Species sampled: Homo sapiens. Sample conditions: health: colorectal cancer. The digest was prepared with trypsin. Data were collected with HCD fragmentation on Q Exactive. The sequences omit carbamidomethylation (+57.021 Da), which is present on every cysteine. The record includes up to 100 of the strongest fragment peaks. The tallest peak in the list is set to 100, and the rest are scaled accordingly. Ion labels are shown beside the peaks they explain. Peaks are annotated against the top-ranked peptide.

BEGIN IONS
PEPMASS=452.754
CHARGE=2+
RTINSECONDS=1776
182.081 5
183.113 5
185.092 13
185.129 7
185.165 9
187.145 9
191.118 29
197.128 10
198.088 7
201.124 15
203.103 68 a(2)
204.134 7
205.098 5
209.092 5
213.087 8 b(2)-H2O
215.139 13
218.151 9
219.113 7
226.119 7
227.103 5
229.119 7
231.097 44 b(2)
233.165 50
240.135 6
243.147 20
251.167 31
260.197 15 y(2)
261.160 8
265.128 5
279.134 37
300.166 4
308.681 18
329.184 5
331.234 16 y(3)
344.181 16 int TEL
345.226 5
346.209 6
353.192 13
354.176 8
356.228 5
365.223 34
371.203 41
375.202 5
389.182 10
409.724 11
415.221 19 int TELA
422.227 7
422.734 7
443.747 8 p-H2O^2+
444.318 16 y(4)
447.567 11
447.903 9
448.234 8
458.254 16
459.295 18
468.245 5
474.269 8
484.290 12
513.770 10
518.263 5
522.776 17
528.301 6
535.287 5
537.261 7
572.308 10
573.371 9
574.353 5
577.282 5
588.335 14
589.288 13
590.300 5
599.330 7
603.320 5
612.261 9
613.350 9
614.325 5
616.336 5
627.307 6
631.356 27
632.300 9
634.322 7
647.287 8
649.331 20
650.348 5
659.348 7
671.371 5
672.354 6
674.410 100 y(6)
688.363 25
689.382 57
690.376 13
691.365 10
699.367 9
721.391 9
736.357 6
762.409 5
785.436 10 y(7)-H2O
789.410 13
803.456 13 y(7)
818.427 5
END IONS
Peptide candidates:
#1 TETELALK, almost certain, 99%
Modifications: none; Molecular formula: C39H69N9O15; Calculated monoisotopic mass: 903.4913 Da; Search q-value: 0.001; Protein match: von Willebrand factor A domain-containing protein 2 (VWA2, Q5GFL6); Residues: 128-135; Taxon: Homo sapiens; Precursor neutral mass: 903.493 Da; Order not fixed by the main ion series: T3-E4, L7-K8